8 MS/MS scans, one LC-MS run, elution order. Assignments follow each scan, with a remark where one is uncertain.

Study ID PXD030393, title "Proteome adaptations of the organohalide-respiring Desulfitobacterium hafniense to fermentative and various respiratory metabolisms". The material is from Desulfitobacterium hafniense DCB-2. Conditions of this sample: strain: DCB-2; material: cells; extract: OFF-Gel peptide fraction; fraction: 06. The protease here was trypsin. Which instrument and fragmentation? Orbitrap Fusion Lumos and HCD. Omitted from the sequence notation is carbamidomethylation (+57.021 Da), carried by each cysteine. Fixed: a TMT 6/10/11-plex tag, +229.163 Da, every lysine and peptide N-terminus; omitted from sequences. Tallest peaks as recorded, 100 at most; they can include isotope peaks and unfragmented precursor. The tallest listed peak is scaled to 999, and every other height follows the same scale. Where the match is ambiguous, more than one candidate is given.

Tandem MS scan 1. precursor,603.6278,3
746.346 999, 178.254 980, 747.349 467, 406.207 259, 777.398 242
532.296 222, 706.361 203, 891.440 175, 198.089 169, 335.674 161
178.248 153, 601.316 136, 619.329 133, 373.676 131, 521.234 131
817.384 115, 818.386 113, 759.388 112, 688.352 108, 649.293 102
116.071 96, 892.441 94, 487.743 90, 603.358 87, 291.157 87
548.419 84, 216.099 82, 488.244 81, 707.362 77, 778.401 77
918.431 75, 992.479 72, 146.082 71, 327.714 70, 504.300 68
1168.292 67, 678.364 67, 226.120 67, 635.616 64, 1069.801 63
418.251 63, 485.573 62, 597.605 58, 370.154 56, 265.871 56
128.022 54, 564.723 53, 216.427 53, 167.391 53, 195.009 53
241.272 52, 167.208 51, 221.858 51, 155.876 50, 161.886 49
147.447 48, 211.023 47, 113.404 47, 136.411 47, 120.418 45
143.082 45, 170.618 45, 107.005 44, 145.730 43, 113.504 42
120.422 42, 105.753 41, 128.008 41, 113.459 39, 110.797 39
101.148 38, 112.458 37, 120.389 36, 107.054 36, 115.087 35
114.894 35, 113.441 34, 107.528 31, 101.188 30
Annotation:
- 406.21: y4
- 521.23: y5
- 649.29: y6
- 746.35: y7
- 373.68: y7(2+)
- 817.38: y8
- 918.43: y9
- 418.25: b2
- 532.30: b3
- 619.33: b4
- 706.36: b5
- 777.40: b6
- 891.44: b7
- 601.32: b4-H2O
- 688.35: b5-H2O
- 759.39: b6-H2O
- 504.30: a3
- 678.36: a5
- 198.09: int. NT-H2O
- 216.10: int. NT
- 226.12: int. PQ
- 707.36: b5 isotope
- 747.35: y7 isotope
- 778.40: b6 isotope
- 818.39: y8 isotope
- 892.44: b7 isotope
Best hit: TSNSSANTAPQDSGSR - high
Formula: C67[13C]4H118N23[15N]O31 | Precursor mass error: +6.4 ppm | Intensity explained: 53% | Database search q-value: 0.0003 | Measured neutral mass: 1807.862 Da

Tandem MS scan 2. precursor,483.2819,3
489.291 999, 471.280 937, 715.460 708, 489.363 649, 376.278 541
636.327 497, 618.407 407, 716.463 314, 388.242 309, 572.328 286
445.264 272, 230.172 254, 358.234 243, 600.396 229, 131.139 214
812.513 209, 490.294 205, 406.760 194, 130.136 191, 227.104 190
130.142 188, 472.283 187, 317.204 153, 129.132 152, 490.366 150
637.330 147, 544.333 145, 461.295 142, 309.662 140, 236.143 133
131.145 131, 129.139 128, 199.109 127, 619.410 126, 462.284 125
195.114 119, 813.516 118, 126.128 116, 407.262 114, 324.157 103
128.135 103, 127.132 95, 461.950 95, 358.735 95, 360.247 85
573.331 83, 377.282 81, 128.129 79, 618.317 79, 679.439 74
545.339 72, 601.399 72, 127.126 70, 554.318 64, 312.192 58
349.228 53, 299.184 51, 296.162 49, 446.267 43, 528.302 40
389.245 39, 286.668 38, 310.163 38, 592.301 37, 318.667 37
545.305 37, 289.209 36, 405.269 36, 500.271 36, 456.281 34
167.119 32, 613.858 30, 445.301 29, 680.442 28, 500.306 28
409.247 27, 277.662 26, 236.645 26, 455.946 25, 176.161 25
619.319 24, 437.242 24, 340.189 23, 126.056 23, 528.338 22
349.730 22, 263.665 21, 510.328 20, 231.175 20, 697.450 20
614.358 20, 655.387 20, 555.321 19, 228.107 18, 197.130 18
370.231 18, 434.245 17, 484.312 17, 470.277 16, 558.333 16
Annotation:
- 376.28: y1
- 489.36: y2
- 618.41: y3
- 715.46: y4
- 358.23: y4(2+)
- 812.51: y5
- 406.76: y5(2+)
- 317.20: b1
- 388.24: b2
- 489.29: b3
- 636.33: b4
- 600.40: y3-H2O
- 697.45: y4-H2O
- 349.23: y4-H2O(2+)
- 370.23: b2-H2O
- 471.28: b3-H2O
- 572.33: b4-CH4SO
- 618.32: b4-H2O
- 289.21: a1
- 360.25: a2
- 461.30: a3
- 461.95: prec-CH4SO(3+)
- 167.12: int. PP-CO
- 195.11: int. PP
- 199.11: int. PE-CO
- 227.10: int. PE
- 324.16: int. PPE
- 340.19: int. PEI
- 437.24: int. PPEI
- 230.17: whole tag
- 126.13: reporter ion
- 127.13: reporter ion
- 127.13: reporter ion
- 128.13: reporter ion
- 128.14: reporter ion
- 129.13: reporter ion
- 129.14: reporter ion
- 130.14: reporter ion
- 130.14: reporter ion
- 131.14: reporter ion
- 131.15: reporter ion
- 228.11: int. PE isotope
- 231.18: whole tag isotope
- 349.73: y4-H2O(2+) isotope
- 358.74: y4(2+) isotope
- 377.28: y1 isotope
- 389.25: b2 isotope
- 407.26: y5(2+) isotope
- 462.28: prec-CH4SO(3+) isotope
- 472.28: b3-H2O isotope
- 490.29: b3 isotope
- 490.37: y2 isotope
- 573.33: b4-CH4SO isotope
- 601.40: y3-H2O isotope
- 619.32: b4-H2O isotope
- 619.41: y3 isotope
- 637.33: b4 isotope
- 716.46: y4 isotope
- 813.52: y5 isotope
Best hit: SATM(ox)PPEIK - high
Formula: C58[13C]8H112N12[15N]2O19S | Precursor mass error: +5.6 ppm | Intensity explained: 85% | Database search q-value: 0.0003 | Measured neutral mass: 1446.824 Da

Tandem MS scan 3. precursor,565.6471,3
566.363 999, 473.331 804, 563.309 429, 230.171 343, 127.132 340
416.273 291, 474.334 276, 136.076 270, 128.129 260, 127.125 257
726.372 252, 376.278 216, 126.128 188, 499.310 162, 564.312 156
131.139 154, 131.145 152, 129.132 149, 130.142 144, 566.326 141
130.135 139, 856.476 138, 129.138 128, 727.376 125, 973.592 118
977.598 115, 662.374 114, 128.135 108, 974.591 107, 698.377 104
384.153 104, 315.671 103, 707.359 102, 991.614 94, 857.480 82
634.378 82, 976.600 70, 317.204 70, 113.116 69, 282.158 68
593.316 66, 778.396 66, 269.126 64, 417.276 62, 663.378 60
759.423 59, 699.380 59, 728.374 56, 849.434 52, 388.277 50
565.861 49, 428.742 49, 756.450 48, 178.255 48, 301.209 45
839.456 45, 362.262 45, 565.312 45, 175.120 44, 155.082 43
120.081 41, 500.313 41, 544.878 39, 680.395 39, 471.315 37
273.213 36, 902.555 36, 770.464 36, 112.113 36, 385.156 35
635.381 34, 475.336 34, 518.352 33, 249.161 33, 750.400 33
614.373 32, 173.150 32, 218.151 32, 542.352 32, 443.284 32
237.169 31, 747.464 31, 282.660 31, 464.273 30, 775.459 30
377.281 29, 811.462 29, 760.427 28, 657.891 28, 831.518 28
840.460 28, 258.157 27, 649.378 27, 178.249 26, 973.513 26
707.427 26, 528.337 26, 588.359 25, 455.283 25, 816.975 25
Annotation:
- 376.28: y1
- 473.33: y2
- 237.17: y2(2+)
- 588.36: y3
- 759.42: y5
- 856.48: y6
- 428.74: y6(2+)
- 317.20: b1
- 416.27: b2
- 563.31: b3
- 726.37: b4
- 839.46: b5
- 499.31: b3-CH4SO
- 662.37: b4-CH4SO
- 775.46: b5-CH4SO
- 388.28: a2
- 698.38: a4
- 811.46: a5
- 155.08: int. PG
- 269.13: int. PGN
- 384.15: int. PGNN(deam)
- 136.08: imm. Y
- 230.17: whole tag
- 126.13: reporter ion
- 127.13: reporter ion
- 127.13: reporter ion
- 128.13: reporter ion
- 128.14: reporter ion
- 129.13: reporter ion
- 129.14: reporter ion
- 130.14: reporter ion
- 130.14: reporter ion
- 131.14: reporter ion
- 131.15: reporter ion
- 377.28: y1 isotope
- 385.16: int. PGNN(deam) isotope
- 417.28: b2 isotope
- 474.33: y2 isotope
- 475.34: y2 2nd isotope
- 500.31: b3-CH4SO isotope
- 564.31: b3 isotope
- 565.31: b3 2nd isotope
- 663.38: b4-CH4SO isotope
- 699.38: a4 isotope
- 727.38: b4 isotope
- 728.37: b4 2nd isotope
- 760.43: y5 isotope
- 840.46: b5 isotope
- 857.48: y6 isotope
Best hit: SVM(ox)YIPGNN(deam)PK - fairly high
Formula: C70[13C]8H125N15[15N]2O22S | Precursor mass error: +4.7 ppm | Intensity explained: 66% | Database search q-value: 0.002 | Measured neutral mass: 1693.919 Da

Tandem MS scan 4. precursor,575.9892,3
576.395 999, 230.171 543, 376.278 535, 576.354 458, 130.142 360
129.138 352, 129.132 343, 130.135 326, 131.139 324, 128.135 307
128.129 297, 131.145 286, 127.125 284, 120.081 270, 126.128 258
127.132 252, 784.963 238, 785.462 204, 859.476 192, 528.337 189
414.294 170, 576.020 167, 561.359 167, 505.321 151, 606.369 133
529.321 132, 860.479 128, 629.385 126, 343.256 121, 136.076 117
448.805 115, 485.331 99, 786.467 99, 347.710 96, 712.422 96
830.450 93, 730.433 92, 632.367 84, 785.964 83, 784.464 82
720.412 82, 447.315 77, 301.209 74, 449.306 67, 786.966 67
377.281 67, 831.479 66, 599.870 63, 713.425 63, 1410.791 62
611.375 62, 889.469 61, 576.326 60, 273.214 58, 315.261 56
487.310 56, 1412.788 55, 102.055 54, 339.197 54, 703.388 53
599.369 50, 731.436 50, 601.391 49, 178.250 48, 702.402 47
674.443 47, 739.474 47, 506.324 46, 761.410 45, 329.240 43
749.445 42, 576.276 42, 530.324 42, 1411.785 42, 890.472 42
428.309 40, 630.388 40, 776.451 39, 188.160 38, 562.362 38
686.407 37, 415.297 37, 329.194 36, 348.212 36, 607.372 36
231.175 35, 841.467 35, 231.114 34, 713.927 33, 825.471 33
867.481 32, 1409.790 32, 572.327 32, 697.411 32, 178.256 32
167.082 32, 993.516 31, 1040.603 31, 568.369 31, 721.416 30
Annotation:
- 376.28: y1
- 505.32: y2
- 606.37: y3
- 720.41: y4
- 867.48: y5
- 343.26: b1
- 414.29: b2
- 528.34: b3
- 629.39: b4
- 730.43: b5
- 859.48: b6
- 487.31: y2-H2O
- 702.40: y4-H2O
- 703.39: y4-NH3
- 611.38: b4-H2O
- 712.42: b5-H2O
- 841.47: b6-H2O
- 315.26: a1
- 601.39: a4
- 831.48: a6
- 102.06: imm. E
- 120.08: imm. F
- 230.17: whole tag
- 126.13: reporter ion
- 127.13: reporter ion
- 127.13: reporter ion
- 128.13: reporter ion
- 128.14: reporter ion
- 129.13: reporter ion
- 129.14: reporter ion
- 130.14: reporter ion
- 130.14: reporter ion
- 131.14: reporter ion
- 131.15: reporter ion
- 231.18: whole tag isotope
- 377.28: y1 isotope
- 415.30: b2 isotope
- 506.32: y2 isotope
- 607.37: y3 isotope
- 630.39: b4 isotope
- 713.43: b5-H2O isotope
- 721.42: y4 isotope
- 731.44: b5 isotope
- 860.48: b6 isotope
Best hit: IANTTEFNTQ(deam)K - high
Formula: C70[13C]8H126N16[15N]2O25 | Precursor mass error: +6.2 ppm | Intensity explained: 59% | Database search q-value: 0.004 | Measured neutral mass: 1724.946 Da

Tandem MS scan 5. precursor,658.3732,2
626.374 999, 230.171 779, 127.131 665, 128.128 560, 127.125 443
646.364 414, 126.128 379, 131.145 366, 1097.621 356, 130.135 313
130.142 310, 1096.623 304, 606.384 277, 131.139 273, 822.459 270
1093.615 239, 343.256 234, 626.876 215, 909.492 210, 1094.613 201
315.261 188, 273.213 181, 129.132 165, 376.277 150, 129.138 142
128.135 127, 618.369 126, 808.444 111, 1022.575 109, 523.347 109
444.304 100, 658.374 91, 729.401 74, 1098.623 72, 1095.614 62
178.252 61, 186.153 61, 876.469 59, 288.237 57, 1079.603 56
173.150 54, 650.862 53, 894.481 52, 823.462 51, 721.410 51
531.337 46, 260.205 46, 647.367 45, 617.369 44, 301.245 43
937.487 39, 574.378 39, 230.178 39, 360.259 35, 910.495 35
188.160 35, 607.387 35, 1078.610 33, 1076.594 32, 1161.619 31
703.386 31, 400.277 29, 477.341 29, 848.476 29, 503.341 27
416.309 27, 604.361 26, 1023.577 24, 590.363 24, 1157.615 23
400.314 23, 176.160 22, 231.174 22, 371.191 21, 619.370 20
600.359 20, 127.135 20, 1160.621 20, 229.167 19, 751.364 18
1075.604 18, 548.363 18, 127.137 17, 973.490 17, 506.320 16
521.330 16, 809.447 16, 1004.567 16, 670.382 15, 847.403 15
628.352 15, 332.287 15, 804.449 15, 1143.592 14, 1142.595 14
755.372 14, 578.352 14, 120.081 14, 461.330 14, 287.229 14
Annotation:
- 376.28: y1
- 523.35: y2
- 670.38: y3
- 973.49: y6
- 343.26: b1
- 444.30: b2
- 531.34: b3
- 646.36: b4
- 506.32: y2-NH3
- 606.38: y3-CH4SO
- 721.41: y4-CH4SO
- 808.44: y5-CH4SO
- 909.49: y6-CH4SO
- 628.35: b4-H2O
- 729.40: b5-CH4SO
- 876.47: b6-CH4SO
- 315.26: a1
- 416.31: a2
- 503.34: a3
- 618.37: a4
- 626.37: prec-CH4SO(2+)
- 658.37: prec(2+)
- 120.08: imm. F
- 230.17: whole tag
- 126.13: reporter ion
- 127.13: reporter ion
- 127.13: reporter ion
- 127.14: reporter ion
- 127.14: reporter ion
- 128.13: reporter ion
- 128.14: reporter ion
- 129.13: reporter ion
- 129.14: reporter ion
- 130.14: reporter ion
- 130.14: reporter ion
- 131.14: reporter ion
- 131.15: reporter ion
- 231.17: whole tag isotope
- 607.39: y3-CH4SO isotope
- 619.37: a4 isotope
- 626.88: prec-CH4SO(2+) isotope
- 647.37: b4 isotope
- 809.45: y5-CH4SO isotope
- 910.50: y6-CH4SO isotope
Best hit: LTSDM(ox)FK - high
Formula: C53[13C]8H100N10[15N]2O17S | Precursor mass error: +4.5 ppm | Intensity explained: 72% | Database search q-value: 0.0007 | Measured neutral mass: 1314.732 Da

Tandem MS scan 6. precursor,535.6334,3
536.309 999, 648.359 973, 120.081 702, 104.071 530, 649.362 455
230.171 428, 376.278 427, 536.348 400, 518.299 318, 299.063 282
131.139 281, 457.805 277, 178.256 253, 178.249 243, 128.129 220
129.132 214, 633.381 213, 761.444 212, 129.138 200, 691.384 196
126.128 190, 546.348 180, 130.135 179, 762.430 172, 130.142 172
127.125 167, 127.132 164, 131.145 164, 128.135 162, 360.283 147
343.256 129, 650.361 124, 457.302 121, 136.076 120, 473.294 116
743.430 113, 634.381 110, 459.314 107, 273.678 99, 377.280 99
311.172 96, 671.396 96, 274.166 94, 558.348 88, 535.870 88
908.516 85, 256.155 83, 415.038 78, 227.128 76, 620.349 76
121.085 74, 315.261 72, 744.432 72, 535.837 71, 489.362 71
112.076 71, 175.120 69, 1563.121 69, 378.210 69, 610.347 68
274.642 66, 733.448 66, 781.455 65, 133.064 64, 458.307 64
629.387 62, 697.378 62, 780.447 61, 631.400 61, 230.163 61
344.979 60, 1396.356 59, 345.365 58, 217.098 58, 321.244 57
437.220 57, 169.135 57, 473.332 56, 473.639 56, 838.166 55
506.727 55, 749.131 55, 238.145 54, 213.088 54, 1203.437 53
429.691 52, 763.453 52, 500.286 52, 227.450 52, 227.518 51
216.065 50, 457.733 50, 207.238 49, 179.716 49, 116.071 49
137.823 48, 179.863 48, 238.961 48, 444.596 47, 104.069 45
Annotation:
- 376.28: y1
- 610.35: y3
- 697.38: y4
- 343.26: b1
- 648.36: b3
- 761.44: b4
- 908.52: b5
- 459.31: y2-CH4SO
- 546.35: y3-CH4SO
- 633.38: y4-CH4SO
- 780.45: y5-CH4SO
- 743.43: b4-H2O
- 315.26: a1
- 733.45: a4
- 120.08: imm. F
- 230.17: whole tag
- 126.13: reporter ion
- 127.13: reporter ion
- 127.13: reporter ion
- 128.13: reporter ion
- 128.14: reporter ion
- 129.13: reporter ion
- 129.14: reporter ion
- 130.14: reporter ion
- 130.14: reporter ion
- 131.14: reporter ion
- 131.15: reporter ion
- 121.09: imm. F isotope
- 377.28: y1 isotope
- 634.38: y4-CH4SO isotope
- 649.36: b3 isotope
- 650.36: b3 2nd isotope
- 744.43: b4-H2O isotope
Best hit: IW(kyn)DIFSSM(ox)K - fairly high
Formula: C68[13C]8H119N13[15N]2O20S | Precursor mass error: +6.1 ppm | Intensity explained: 48% | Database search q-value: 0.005 | Measured neutral mass: 1603.878 Da

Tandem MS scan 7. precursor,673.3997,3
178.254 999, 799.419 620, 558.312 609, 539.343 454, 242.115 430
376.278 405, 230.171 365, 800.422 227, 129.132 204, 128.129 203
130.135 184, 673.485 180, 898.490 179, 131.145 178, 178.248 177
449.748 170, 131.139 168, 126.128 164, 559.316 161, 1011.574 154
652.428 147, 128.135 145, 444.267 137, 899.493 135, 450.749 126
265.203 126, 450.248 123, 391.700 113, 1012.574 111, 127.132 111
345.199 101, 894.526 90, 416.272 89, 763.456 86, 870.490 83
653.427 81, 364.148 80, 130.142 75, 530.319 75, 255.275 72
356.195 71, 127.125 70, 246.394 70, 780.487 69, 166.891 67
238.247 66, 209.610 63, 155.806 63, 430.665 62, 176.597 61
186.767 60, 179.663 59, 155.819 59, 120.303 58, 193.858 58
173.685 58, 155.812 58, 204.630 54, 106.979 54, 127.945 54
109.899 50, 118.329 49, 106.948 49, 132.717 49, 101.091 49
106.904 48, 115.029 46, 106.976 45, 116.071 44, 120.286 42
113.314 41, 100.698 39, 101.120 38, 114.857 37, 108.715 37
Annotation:
- 376.28: y1
- 539.34: y2
- 652.43: y3
- 780.49: y4
- 894.53: y5
- 345.20: b1
- 444.27: b2
- 558.31: b3
- 799.42: b5
- 898.49: b6
- 1011.57: b7
- 763.46: y4-NH3
- 416.27: a2
- 530.32: a3
- 870.49: a6
- 242.12: int. P(ox)Q
- 356.20: int. LNQ
- 230.17: whole tag
- 126.13: reporter ion
- 127.13: reporter ion
- 127.13: reporter ion
- 128.13: reporter ion
- 128.14: reporter ion
- 129.13: reporter ion
- 130.14: reporter ion
- 130.14: reporter ion
- 131.14: reporter ion
- 131.15: reporter ion
- 559.32: b3 isotope
- 653.43: y3 isotope
- 800.42: b5 isotope
- 899.49: b6 isotope
- 1012.57: b7 isotope
Best hit: DVNP(ox)QVLLNQLYK - medium
Measured neutral mass: 2017.177 Da

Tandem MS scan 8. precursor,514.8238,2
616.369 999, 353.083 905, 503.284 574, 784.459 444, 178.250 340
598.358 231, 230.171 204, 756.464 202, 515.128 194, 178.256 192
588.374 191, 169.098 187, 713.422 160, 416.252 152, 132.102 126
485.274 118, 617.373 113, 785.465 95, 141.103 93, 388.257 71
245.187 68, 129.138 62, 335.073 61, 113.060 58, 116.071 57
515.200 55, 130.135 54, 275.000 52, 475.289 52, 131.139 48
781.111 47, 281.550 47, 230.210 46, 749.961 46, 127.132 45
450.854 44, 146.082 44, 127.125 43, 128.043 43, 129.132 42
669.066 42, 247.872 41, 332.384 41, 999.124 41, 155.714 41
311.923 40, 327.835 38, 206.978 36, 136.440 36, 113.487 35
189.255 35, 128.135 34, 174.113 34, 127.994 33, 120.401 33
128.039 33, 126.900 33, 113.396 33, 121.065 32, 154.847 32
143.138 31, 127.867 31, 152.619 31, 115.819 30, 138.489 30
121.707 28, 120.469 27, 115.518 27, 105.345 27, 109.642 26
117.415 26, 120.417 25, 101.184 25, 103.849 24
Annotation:
- 132.10: y1
- 245.19: y2
- 416.25: b1
- 503.28: b2
- 616.37: b3
- 713.42: b4
- 784.46: b5
- 485.27: b2-H2O
- 598.36: b3-H2O
- 388.26: a1
- 475.29: a2
- 588.37: a3
- 756.46: a5
- 141.10: int. PA-CO
- 169.10: int. PA
- 230.17: whole tag
- 127.13: reporter ion
- 127.13: reporter ion
- 128.14: reporter ion
- 129.13: reporter ion
- 129.14: reporter ion
- 130.14: reporter ion
- 131.14: reporter ion
- 617.37: b3 isotope
- 785.47: b5 isotope
Best hit: WSIPALL - medium; else WSIPALI - very low
Measured neutral mass: 1027.633 Da